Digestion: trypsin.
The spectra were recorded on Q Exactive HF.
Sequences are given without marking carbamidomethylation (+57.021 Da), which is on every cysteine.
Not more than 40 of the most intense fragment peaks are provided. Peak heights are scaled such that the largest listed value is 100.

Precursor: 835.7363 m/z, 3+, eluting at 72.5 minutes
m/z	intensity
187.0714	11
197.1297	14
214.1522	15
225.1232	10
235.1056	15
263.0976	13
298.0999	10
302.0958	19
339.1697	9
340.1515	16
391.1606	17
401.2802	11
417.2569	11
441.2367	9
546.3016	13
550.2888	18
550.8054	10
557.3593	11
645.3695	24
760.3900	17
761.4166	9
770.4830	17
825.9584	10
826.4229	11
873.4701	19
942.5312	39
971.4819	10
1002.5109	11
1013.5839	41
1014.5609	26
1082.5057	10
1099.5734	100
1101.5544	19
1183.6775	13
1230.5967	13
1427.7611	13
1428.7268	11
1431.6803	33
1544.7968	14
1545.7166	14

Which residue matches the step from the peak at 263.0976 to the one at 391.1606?
The gap comes to 128.0630. The residue that fits is glutamine (Q), residue mass 128.0586.

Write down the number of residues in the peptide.
22 residues.

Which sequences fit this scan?
FDQAEGELALSNMPEIDVENRK
Est. probability: 0.99
Alternatives: none found

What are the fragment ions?
internal-EG at 187.0714; a2 at 235.1056; b2 at 263.0976; b3 at 391.1606; y3 at 417.2569; y4 at 546.3016; y9^2 at 550.2888; y5 at 645.3695; y6 at 760.3900; y7 at 873.4701; y8 at 1002.5109; y9 at 1099.5734; y10 at 1230.5967; y12 at 1431.6803; y13 at 1544.7968

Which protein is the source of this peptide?
Aminopeptidase (pepN, A0A0H2ZN13, Streptococcus pneumoniae), residues 147 to 168.